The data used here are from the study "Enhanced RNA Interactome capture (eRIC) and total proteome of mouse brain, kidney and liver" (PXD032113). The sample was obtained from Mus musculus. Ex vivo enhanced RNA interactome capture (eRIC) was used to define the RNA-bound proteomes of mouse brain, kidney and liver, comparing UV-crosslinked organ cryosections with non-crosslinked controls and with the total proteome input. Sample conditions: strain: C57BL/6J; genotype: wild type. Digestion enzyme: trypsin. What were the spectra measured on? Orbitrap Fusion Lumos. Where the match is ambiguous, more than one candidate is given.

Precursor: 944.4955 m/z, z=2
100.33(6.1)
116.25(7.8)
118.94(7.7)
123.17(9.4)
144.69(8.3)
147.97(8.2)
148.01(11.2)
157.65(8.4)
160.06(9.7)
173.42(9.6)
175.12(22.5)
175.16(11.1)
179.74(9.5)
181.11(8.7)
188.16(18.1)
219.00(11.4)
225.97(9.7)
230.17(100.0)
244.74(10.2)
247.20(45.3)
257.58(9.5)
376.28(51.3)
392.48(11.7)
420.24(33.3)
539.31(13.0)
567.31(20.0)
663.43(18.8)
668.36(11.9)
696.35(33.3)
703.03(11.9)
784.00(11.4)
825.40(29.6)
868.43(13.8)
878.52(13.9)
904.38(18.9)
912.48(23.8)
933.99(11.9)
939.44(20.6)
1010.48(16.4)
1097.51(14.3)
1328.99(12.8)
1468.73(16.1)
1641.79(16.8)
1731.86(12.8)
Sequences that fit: {"[TMT6plex]-W[Trp->Kynurenin]FEENASQSTVK[TMT6plex]": 0.90}
PTMs: a TMT 6/10/11-plex tag on the N-terminus, oxidation to kynurenine on W1 and a TMT 6/10/11-plex tag on K12
Monoisotopic mass: 1886.9780 Da
Intensity explained: 50%
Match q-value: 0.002
Precursor neutral mass: 1886.976 Da
Order not shown by the fragments: S9-V11
Identified fragments: 230.17 = intact tag | 376.28 = y1 | 420.24 = b1 | 539.31 = a2 | 567.31 = b2 | 663.43 = y4 | 668.36 = a3 | 696.35 = b3 | 825.40 = b4 | 878.52 = y6 | 939.44 = b5 | 1010.48 = b6 | 1097.51 = b7 | 1468.73 = y11